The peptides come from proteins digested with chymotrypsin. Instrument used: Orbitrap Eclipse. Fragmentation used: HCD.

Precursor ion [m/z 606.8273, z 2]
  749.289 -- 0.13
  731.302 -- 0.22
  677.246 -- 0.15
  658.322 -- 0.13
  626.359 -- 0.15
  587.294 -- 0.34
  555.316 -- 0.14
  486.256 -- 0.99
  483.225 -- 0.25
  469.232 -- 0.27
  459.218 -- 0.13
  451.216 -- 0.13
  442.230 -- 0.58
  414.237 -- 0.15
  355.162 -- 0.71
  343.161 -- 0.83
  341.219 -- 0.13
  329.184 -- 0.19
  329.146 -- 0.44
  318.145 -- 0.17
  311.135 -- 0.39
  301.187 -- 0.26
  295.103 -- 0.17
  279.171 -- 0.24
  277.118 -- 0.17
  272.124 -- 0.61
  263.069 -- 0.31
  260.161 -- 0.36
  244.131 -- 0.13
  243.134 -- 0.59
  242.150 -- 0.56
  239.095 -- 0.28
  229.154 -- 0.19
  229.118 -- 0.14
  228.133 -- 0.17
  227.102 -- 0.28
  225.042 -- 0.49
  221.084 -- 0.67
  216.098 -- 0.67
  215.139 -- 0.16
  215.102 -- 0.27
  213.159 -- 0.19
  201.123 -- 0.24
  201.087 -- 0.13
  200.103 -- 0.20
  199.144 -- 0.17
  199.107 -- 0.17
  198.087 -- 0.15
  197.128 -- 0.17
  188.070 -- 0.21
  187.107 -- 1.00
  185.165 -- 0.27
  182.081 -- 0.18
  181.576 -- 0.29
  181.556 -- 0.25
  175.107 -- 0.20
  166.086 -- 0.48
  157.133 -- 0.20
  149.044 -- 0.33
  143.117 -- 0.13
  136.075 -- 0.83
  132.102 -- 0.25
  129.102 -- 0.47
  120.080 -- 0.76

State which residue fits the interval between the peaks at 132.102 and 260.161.
Gap of 128.059 observed, consistent with residue mass 128.059 for glutamine (Q).

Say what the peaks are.
187.107 → a2
486.256 → y4
343.161 → b4
355.162 → internal PEQ
272.124 → b3
243.134 → y2-NH3
442.230 → b5
242.150 → y2-H2O
260.161 → y2
215.102 → b2
469.232 → y4-NH3
132.102 → y1
228.133 → internal VGA
414.237 → a5
555.316 → b6
244.131 → a3
341.219 → internal GAVI

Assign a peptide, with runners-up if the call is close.
DVGAVIATPEQL [99%]

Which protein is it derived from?
Versican core protein (VCAN, P13611), residues 174 to 185.

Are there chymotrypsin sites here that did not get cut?
Zero missed sites.

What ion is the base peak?
The peak at m/z 187.107 belongs to a2, i.e. the first 2 residues (DV), charge 1+, minus CO.